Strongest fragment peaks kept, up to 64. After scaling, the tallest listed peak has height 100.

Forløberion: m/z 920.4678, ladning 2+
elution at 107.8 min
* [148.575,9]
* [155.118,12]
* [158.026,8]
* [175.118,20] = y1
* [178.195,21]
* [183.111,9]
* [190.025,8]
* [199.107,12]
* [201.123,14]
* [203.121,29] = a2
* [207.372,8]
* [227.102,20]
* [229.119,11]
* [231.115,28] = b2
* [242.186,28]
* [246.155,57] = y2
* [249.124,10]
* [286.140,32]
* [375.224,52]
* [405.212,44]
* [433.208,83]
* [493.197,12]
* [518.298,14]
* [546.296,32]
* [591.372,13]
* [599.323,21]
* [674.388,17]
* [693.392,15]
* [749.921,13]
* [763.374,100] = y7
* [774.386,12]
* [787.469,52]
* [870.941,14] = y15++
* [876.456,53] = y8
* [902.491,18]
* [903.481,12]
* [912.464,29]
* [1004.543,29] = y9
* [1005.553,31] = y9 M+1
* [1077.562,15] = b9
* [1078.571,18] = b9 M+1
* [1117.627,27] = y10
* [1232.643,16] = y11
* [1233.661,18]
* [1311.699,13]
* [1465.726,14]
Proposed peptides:
1) VMFTEDLKLPASFDAR [99%]
Mods: none; Chemical formula: C83H130N20O25S; Calculated monoisotopic mass: 1838.9237 Da; Precursor error: -1.4 ppm; Explained intensity: 39%; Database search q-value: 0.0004; Protein: Cathepsin B (CTSB, P07858); Protein positions: 72-87; Stretches of unproven order: F3-E5, P10-D14

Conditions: This one is from Homo sapiens. Sample details: material: retinal pigment epithelium, organelle-enriched fraction; clinical group: no AMD (Minnesota Grading System stage 1). The digestion used trypsin. The instrument used was Orbitrap Fusion Lumos.